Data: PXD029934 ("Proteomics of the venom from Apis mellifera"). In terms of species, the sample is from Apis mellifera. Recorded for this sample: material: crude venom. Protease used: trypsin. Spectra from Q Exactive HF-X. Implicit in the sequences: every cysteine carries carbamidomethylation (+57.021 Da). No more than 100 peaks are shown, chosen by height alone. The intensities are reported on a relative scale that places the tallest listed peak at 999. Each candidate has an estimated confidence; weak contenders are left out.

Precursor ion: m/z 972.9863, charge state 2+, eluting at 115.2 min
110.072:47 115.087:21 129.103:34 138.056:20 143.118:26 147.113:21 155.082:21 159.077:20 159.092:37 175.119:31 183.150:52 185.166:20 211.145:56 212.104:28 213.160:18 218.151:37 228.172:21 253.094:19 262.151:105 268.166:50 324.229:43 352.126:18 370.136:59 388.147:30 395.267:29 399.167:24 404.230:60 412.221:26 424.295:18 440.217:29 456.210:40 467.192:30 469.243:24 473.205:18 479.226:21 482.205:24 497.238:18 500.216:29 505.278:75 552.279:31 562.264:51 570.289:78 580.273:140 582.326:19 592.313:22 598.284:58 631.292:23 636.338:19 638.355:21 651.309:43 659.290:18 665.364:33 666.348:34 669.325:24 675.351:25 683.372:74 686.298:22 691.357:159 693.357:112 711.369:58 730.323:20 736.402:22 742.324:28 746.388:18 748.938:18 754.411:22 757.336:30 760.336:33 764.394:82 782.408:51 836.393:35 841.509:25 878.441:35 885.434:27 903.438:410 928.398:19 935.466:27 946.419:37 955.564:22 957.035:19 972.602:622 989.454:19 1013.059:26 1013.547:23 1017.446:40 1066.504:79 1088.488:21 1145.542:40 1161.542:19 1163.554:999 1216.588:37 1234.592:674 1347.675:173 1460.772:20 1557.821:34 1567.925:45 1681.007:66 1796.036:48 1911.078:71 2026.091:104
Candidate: TGN(deam)GGPLLAPYPDWTWAK
Estimated confidence: very likely
Elemental formula: C92H129N21O26
Calculated monoisotopic mass: 1943.9418 Da
Mass error: +8.4 ppm
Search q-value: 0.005
Organism: Apis mellifera
Neutral mass: 1943.958 Da
Assignments: 147.113 = y1; 218.151 = y2; 404.230 = y3; 505.278 = y4; 691.357 = y5; 903.438 = y7; 1066.504 = y8; 1163.554 = y9; 1234.592 = y10; 1347.675 = y11; 1460.772 = y12; 1557.821 = y13; 159.077 = b2; 388.147 = b5; 598.284 = b7; 711.369 = b8; 782.408 = b9; 129.103 = y1-H2O; 885.434 = y7-H2O; 1145.542 = y9-H2O; 1216.588 = y10-H2O; 370.136 = b5-H2O; 467.192 = b6-H2O; 580.273 = b7-H2O; 693.357 = b8-H2O; 764.394 = b9-H2O; 570.289 = a7; 683.372 = a8; 754.411 = a9; 155.082 = int(GP); 183.150 = int(PL-CO); 211.145 = int(PL); 212.104 = int(GGP); 268.166 = int(GPL); 324.229 = int(PLL); 395.267 = int(PLLA); 399.167 = int(PDW); 473.205 = int(PYPD); 500.216 = int(PDWT); 686.298 = int(PDWTW); 757.336 = int(PDWTWA); 760.336 = int(PYPDWT); 159.092 = imm W